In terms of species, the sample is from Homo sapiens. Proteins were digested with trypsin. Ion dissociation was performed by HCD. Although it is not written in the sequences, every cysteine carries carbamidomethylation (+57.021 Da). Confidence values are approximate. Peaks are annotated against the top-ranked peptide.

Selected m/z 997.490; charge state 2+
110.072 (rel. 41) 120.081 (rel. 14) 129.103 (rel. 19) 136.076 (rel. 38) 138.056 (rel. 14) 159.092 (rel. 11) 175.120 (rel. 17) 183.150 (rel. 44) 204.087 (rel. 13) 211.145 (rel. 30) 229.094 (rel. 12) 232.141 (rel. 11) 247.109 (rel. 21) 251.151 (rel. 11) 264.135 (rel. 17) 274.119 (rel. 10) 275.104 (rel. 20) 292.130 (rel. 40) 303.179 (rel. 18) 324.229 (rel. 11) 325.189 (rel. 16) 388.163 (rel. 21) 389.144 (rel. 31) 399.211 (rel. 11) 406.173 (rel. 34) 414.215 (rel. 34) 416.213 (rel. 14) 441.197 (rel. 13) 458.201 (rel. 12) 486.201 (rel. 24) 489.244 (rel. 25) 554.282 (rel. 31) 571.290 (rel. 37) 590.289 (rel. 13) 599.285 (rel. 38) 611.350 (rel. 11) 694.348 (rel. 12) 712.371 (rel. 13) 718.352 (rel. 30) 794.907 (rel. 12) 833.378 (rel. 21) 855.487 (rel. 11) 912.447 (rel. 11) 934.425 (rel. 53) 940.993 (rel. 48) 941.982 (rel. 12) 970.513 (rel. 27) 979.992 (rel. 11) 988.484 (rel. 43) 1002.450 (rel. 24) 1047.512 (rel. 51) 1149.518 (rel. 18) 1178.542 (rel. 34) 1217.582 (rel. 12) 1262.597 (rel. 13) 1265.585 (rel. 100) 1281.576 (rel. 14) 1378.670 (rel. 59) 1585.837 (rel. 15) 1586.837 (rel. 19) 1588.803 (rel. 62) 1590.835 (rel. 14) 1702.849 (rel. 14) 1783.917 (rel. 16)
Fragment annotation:
Imm-Y	136.076
y1	175.120
int PI-CO	183.150
int PI	211.145
y2	232.141
a2	264.135
b2-H2O	274.119
b2-NH3	275.104
b2	292.130
y3	303.179
int PIL	324.229
int NPI	325.189
b3-H2O	388.163
b3-NH3	389.144
b3	406.173
y4-H2O	414.215
b4-NH3	486.201
y5	489.244
y6	590.289
b5-NH3	599.285
b6-NH3	712.371
y7	718.352
y15^2	794.907
y8	833.378
y9	934.425
parent-H2O^2	988.484
y10	1047.512
y11	1178.542
y12	1265.585
y13	1378.670
y15	1588.803
y16	1702.849
Best hit: QYNPILSMLTN(+0.98)QTGEAGR
Assignment confidence: 0.95
Modified residues: deamidation on N11
Formula: C84H136N24O30S
Theoretical neutral mass: 1992.9575 Da
Explained intensity: 64%
Bonds covered: 14 of 17
Residues the ladder does not order: Q1-Y2, P4-I5, G14-E15